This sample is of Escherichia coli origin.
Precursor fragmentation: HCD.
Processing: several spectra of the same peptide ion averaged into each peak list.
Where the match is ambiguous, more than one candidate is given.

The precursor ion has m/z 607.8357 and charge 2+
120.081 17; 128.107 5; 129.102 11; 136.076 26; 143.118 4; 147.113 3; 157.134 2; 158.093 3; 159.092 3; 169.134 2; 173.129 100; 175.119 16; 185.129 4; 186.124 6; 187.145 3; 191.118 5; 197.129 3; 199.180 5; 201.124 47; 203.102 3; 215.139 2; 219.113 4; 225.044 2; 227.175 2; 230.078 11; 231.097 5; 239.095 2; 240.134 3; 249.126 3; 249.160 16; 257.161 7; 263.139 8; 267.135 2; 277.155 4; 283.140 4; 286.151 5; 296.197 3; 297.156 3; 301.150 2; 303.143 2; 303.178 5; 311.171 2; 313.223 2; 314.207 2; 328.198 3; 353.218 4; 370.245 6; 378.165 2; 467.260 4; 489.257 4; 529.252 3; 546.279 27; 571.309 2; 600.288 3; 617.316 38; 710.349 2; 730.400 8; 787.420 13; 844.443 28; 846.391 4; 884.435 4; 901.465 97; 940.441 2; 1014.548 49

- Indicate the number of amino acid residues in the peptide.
  12 residues in total.

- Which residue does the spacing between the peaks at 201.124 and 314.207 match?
  Observed difference: 113.083. Matching residue: leucine or isoleucine (L/I). Residue mass: 113.084.

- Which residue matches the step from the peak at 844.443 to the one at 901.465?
  The difference is 57.022, which corresponds to glycine (G), residue mass 57.021.

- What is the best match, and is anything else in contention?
  SILGGGLAGWQR
P(correct): 0.99

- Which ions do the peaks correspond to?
  - 175.119: y1
- 303.178: y2
- 489.257: y3
- 546.279: y4
- 617.316: y5
- 730.400: y6
- 787.420: y7
- 844.443: y8
- 901.465: y9
- 1014.548: y10
- 201.124: b2
- 314.207: b3
- 158.093: y1-NH3
- 286.151: y2-NH3
- 529.252: y4-NH3
- 600.288: y5-NH3
- 884.435: y9-NH3
- 296.197: b3-H2O
- 353.218: b4-H2O
- 467.260: b6-H2O
- 173.129: a2
- 157.134: internal LA-CO
- 185.129: internal LA
- 199.180: internal IL-CO
- 227.175: internal IL
- 159.092: imm(W)

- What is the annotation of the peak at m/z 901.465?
  The ion y9 accounts for m/z 901.465: the last 9 residues (GGGLAGWQR), charge 1+.